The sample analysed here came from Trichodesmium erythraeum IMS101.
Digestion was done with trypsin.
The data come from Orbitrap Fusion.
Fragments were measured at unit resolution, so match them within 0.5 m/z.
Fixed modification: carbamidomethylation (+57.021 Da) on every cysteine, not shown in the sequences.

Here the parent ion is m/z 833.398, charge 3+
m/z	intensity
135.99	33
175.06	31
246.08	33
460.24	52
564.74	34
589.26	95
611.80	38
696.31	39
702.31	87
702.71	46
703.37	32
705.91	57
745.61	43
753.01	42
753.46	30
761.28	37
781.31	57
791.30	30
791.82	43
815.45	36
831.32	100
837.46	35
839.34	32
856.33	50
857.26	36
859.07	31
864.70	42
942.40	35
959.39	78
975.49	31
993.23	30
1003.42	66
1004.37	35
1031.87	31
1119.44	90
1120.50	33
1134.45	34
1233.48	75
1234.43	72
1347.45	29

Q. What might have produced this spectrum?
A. KVVAATGDGGFMMNCQELETALR, 0.99

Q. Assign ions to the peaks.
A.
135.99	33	n/a
175.06	31	y1
246.08	33	n/a
460.24	52	y4
564.74	34	n/a
589.26	95	y5
611.80	38	n/a
696.31	39	n/a
702.31	87	y6
702.71	46	n/a
703.37	32	n/a
705.91	57	n/a
745.61	43	n/a
753.01	42	n/a
753.46	30	n/a
761.28	37	n/a
781.31	57	b9-H2O
791.30	30	n/a
791.82	43	n/a
815.45	36	n/a
831.32	100	y7
837.46	35	n/a
839.34	32	b10-NH3
856.33	50	b10
857.26	36	n/a
859.07	31	n/a
864.70	42	n/a
942.40	35	n/a
959.39	78	y8
975.49	31	n/a
993.23	30	n/a
1003.42	66	b11
1004.37	35	b11 isotope
1031.87	31	n/a
1119.44	90	y9
1120.50	33	y9 isotope
1134.45	34	b12
1233.48	75	y10
1234.43	72	y10 isotope
1347.45	29	y11-NH3

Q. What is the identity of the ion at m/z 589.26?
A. The ion y5 accounts for m/z 589.26: the last 5 residues (ETALR), charge 1+.

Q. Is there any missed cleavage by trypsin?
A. Yes, 1: after K1.

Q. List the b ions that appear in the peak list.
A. b10, b11 and b12.